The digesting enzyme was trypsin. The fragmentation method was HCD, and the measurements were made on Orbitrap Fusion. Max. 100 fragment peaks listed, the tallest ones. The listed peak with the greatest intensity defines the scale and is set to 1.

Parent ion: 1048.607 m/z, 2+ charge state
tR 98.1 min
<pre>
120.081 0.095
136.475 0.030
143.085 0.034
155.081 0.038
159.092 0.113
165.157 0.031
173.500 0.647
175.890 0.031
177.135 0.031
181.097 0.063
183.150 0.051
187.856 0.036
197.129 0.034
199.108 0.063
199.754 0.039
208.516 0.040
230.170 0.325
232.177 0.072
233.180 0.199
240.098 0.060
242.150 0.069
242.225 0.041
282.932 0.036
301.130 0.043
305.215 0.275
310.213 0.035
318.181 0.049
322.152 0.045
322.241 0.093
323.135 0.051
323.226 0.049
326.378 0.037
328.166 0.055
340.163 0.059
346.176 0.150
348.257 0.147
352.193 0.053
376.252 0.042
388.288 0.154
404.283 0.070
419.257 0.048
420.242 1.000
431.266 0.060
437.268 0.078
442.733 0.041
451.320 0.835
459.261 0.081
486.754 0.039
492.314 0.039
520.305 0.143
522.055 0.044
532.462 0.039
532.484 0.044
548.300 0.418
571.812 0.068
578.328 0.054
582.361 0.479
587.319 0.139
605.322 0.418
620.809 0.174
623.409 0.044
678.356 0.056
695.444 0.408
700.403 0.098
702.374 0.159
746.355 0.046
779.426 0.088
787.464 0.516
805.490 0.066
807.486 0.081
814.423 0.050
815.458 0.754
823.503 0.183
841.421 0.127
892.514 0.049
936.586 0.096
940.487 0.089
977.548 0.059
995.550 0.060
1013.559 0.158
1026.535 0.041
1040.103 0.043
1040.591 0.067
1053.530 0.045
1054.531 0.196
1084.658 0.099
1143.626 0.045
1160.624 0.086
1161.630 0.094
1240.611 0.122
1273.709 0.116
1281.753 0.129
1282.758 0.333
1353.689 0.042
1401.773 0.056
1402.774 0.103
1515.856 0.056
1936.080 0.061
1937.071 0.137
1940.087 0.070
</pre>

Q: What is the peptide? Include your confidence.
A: (+304.21)-DQGPLPTFLQLMK(+304.21) (prob. 0.99)

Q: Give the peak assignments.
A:
120.081  F immonium
155.081  int. GP
181.097  int. PT-H2O
199.108  int. PT
242.150  int. LQ
305.215  cleaved tag
328.166  int. PTF-H2O
346.176  int. PTF
420.242  b1+
451.320  y1+
459.261  int. LPTF
520.305  a2+
548.300  b2+
582.361  y2+
587.319  int. PTFLQ
605.322  b3+
695.444  y3+
700.403  int. PTFLQL
702.374  b4+
787.464  a5+
805.490  y4-H2O+
815.458  b5+
823.503  y4+
936.586  y5+
995.550  b7-H2O+
1013.559  b7+
1040.103  precursor-NH3++
1160.624  b8+
1161.630  b8+ M+1
1273.709  b9+
1281.753  y8+
1401.773  b10+

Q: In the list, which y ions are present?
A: y1, y2, y3, y4, y5 and y8.

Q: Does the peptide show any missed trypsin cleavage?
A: None were missed.

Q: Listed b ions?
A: b1, b2, b3, b4, b5, b7, b8, b9 and b10.

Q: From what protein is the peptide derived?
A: PNMA family member 2 (Pnma2, D4A068), residues 317 to 329.